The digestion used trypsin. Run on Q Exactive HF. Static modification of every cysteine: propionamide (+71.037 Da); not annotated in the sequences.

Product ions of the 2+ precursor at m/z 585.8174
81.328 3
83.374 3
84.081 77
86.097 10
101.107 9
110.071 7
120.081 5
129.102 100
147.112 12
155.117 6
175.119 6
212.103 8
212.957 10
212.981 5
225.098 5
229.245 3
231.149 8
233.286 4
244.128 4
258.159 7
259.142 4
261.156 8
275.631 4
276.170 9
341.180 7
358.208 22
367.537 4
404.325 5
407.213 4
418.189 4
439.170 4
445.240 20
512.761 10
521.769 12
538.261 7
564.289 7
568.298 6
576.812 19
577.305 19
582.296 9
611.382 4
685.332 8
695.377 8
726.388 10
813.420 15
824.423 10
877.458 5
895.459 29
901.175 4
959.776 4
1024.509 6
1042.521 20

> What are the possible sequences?
KFAELHSPNK
Match confidence: 99%

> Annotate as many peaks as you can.
- 84.081: immonium K-17
- 86.097: immonium L/I
- 101.107: a1
- 110.071: immonium H
- 120.081: immonium F
- 129.102: y1-18
- 147.112: y1
- 212.103: internal PN
- 225.098: internal HS
- 244.128: y2-17
- 258.159: b2-18
- 259.142: b2-17
- 261.156: y2
- 276.170: b2
- 341.180: y3-17
- 358.208: y3
- 407.213: b7^2
- 445.240: y4
- 512.761: b9^2
- 521.769: y9^2
- 564.289: y5-18
- 576.812: parent-18^2
- 577.305: parent-17^2
- 582.296: y5
- 695.377: y6
- 726.388: b6
- 813.420: b7
- 824.423: y7
- 877.458: y8-18
- 895.459: y8
- 1024.509: b9
- 1042.521: y9